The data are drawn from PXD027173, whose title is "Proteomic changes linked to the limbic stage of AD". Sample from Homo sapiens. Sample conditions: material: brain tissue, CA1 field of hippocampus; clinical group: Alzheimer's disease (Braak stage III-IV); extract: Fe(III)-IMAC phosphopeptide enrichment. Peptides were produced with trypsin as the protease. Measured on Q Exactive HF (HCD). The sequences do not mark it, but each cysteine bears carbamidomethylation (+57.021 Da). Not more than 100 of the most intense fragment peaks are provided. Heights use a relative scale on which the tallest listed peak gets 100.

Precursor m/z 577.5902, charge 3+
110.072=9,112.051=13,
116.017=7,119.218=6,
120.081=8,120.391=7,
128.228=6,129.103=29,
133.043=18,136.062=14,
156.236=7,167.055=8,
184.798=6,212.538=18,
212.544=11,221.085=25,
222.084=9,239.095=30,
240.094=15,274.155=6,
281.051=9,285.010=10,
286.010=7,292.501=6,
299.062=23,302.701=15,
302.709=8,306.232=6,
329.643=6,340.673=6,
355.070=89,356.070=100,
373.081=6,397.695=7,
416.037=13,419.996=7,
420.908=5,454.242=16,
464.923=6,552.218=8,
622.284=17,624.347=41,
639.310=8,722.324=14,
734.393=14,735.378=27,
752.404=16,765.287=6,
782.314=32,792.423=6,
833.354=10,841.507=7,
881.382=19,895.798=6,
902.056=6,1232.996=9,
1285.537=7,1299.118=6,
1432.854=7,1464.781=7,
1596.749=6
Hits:
- KYNTDCVQGLTHS[Phospho]K	moderate, 75%
- KYNTDCVQGLT[Phospho]HSK	very low, 15%
Protein's organism: Homo sapiens | Neutral mass: 1729.749 Da
Marked peaks (first sequence): 552.22: y4, 722.32: y6, 622.28: b5, 782.31: b6, 881.38: b7, 129.10: y1-H2O, 454.24: y4-H3PO4, 624.35: y6-H3PO4, 752.40: y7-H3PO4, 833.35: y7-NH3, 274.16: b2-H2O, 765.29: b6-NH3, 110.07: immonium H, 133.04: immonium C(cam)